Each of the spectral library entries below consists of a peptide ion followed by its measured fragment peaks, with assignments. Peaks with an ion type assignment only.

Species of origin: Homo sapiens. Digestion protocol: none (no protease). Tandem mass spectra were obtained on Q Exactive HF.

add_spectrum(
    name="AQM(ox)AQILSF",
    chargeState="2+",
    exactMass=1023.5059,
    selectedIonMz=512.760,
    mz_values=[84.0446,86.0967,101.0709,120.0806,166.0858,173.1279,183.0754,183.1122,199.1793,200.1024,201.1227,214.1548,219.0792,227.1741,235.1065,242.1484,253.1172,276.1021,283.1416,313.1866,314.2055,330.1086,347.1369,348.1910,418.1713,460.2216,529.2045,546.2317,595.3177,631.3222,642.2946,659.3151,708.3995],
    intensity_values=[26,999,74,409,457,520,25,16,66,71,223,12,27,31,37,20,353,12,23,23,18,16,123,15,44,31,20,107,20,13,16,86,16],
    assignment=["immonium Q-NH3","immonium L/I","immonium Q","immonium F","y1","internal-LS-CO","b2-NH3","internal-LS-H2O","internal-IL-CO","b2","internal-LS","internal-QI-CO","internal-M(ox)A","internal-IL","y2-H2O","internal-QI","y2","internal-QM(ox)","b3-CH4SO","internal-AQI","internal-ILS","b3-NH3","b3","y3-H2O","b4","internal-M(ox)AQI","b5-NH3","b5","b6-CH4SO","a6","b6-NH3","b6","b7-CH4SO"]
)
Match probability: 99%